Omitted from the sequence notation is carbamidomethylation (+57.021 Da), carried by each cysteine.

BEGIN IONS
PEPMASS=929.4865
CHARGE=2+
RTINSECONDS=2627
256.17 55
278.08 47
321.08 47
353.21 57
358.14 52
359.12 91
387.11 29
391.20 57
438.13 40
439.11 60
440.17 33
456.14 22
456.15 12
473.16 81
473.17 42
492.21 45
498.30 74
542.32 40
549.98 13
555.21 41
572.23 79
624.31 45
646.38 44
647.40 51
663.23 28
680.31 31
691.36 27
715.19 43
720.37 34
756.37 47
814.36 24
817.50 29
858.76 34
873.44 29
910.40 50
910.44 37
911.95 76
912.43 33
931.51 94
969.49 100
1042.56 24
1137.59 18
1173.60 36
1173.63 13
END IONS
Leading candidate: NDQDVLELDAVVITASR [high]
PTMs: none
Theoretical neutral mass: 1856.9480 Da
Precursor error: +5.6 ppm
Explained intensity: 25%
Bonds covered: 7 of 16
Protein match: TonB-dependent receptor SucA (CCNA_01194, A0A0H3C7C3)
Position in protein: 31-47
Observed mass: 1856.958 Da
Order taken from the database: N1-Q3, D9-V11, V12-R17
Peak labels:
y6 646.38
y9 931.51
y11 1173.63
b3 358.14
b4 473.16
b5 572.23
b7 814.36
b4-NH3 456.14
b5-NH3 555.21
b8-NH3 910.40

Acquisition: Taxon: Caulobacter vibrioides NA1000. Sample details: strain: NA1000; material: whole cells. Peptides were produced with trypsin as the protease. Instrument = timsTOF Pro.